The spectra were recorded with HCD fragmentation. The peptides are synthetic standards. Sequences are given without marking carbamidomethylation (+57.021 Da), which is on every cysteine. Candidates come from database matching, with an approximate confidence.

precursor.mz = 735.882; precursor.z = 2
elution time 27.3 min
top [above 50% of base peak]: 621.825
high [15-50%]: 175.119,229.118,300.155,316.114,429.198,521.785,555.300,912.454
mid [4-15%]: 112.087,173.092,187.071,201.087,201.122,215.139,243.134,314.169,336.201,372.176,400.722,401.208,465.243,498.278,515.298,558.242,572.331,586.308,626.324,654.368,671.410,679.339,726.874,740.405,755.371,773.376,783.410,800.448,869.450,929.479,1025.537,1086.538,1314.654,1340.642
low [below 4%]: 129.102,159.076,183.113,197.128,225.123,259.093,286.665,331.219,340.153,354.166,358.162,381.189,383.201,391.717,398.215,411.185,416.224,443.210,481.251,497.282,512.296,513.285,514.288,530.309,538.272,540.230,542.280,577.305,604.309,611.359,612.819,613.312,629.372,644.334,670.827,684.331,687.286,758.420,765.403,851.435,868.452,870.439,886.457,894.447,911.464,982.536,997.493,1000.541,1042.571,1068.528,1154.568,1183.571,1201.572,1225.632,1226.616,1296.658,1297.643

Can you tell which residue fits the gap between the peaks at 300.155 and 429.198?
They sit 129.043 apart, and that matches glutamate (E) (residue mass 129.043).

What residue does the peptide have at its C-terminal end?
R (arginine).

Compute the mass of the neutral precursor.
The expression (m/z − 1.00728) × 2 evaluates to 1469.749 Da.

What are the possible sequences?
{"IDAELEEVGPSRR": 0.99}

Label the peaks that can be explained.
175.12: y(1) | 331.22: y(2) | 572.33: y(5) | 336.20: y(6)(2+) | 400.72: y(7)(2+) | 929.48: y(8) | 465.24: y(8)(2+) | 1042.57: y(9) | 521.79: y(9)(2+) | 586.31: y(10)(2+) | 621.83: y(11)(2+) | 679.34: y(12)(2+) | 229.12: b(2) | 300.16: b(3) | 429.20: b(4) | 542.28: b(5) | 498.28: y(4)-NH3 | 555.30: y(5)-NH3 | 654.37: y(6)-NH3 | 783.41: y(7)-NH3 | 391.72: y(7)-H2O(2+) | 911.46: y(8)-H2O | 912.45: y(8)-NH3 | 1025.54: y(9)-NH3 | 577.31: y(10)-H2O(2+) | 612.82: y(11)-H2O(2+) | 613.31: y(11)-NH3(2+) | 1340.64: y(12)-NH3 | 670.83: y(12)-NH3(2+) | 411.19: b(4)-H2O | 201.12: a(2) | 514.29: a(5) | 726.87: prec-H2O(2+) | 159.08: DA-CO internal | 173.09: AE-CO internal | 187.07: DA internal | 201.09: AE internal | 215.14: EL-CO internal | 225.12: EL-H2O internal | 243.13: EL internal | 259.09: EE internal | 314.17: AEL internal | 316.11: DAE internal | 340.15: EEV-H2O internal | 354.17: ELE-H2O internal | 358.16: EEV internal | 372.18: ELE internal | 398.22: GPSR internal | 443.21: AELE internal | 112.09: imm. R-NH3